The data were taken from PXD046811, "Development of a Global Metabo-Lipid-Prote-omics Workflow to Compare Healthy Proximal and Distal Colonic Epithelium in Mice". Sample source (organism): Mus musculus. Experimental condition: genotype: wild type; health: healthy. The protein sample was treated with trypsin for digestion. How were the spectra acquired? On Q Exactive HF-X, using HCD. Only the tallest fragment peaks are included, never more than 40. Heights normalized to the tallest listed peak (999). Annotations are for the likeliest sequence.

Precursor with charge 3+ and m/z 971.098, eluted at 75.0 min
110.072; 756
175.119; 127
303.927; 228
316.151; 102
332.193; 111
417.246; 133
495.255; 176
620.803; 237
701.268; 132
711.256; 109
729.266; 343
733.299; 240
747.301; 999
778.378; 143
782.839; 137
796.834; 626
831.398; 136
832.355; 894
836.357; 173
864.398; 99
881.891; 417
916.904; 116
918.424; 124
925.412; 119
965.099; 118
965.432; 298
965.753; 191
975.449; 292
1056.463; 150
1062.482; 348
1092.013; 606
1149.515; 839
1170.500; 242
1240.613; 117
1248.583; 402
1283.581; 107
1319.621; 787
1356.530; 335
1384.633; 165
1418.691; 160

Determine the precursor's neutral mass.
Neutral mass = 3 × (m/z − 1.00728) = 2910.272 Da.

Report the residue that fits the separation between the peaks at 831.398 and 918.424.
Between the peaks lies a gap of 87.026, matching serine (S), for which the residue mass is 87.032.

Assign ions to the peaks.
175.119 → y1
417.246 → y3
831.398 → y7
918.424 → y8
975.449 → y9
1062.482 → y10
1149.515 → y11
1248.583 → y12
1319.621 → y13
1418.691 → y14
778.378 → y15^2
1092.013 → y20^2
1384.633 → y25^2
729.266 → b6
1356.530 → b11
747.301 → b12^2
796.834 → b13^2
832.355 → b14^2
881.891 → b15^2
925.412 → b16^2
711.256 → b6-18
701.268 → a6
965.099 → parent-18^3
110.072 → immonium H
965.432 → parent-18^3+i

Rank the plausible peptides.
C(pyrocam)FAETHPEC(cam)LQHVAVSSGSGQNDLER - high, 85%

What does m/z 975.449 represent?
m/z 975.449: y9, the last 9 residues (GSGQNDLER), charge 1+.

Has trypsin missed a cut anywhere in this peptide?
No.